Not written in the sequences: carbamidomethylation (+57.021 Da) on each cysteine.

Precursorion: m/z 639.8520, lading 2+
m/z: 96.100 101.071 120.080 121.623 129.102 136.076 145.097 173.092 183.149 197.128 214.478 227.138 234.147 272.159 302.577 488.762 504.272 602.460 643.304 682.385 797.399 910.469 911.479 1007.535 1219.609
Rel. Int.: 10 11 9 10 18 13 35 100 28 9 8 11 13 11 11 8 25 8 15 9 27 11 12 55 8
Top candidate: TAVPLDAYTISK
Conf.: strong, 90%
Also possible: none found
Modifications: none
Formula: C58H95N13O19
Backbone bonds with an ion: 5 of 11
Protein: Uncharacterized protein (ASPBRDRAFT_78426, A0A1L9U7X2)
Species: Aspergillus brasiliensis
Observed mass: 1277.689 Da
Peaks accounted for: 234.15 [y2], 682.39 [y6], 797.40 [y7], 1007.54 [y9], 504.27 [y9++], 173.09 [b2], 272.16 [b3], 129.10 [y1-H2O], 145.10 [a2], 197.13 [int(VP)], 136.08 [imm Y]

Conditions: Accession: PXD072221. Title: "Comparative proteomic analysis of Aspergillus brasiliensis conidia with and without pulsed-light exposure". Sample from Aspergillus brasiliensis CBS 101740. Experimental condition: strain: CBS 101740; material: conidia; treatment: pulsed light; dose: 1.24 J/cm2. Proteolysis: trypsin. Instrument used: Q Exactive HF.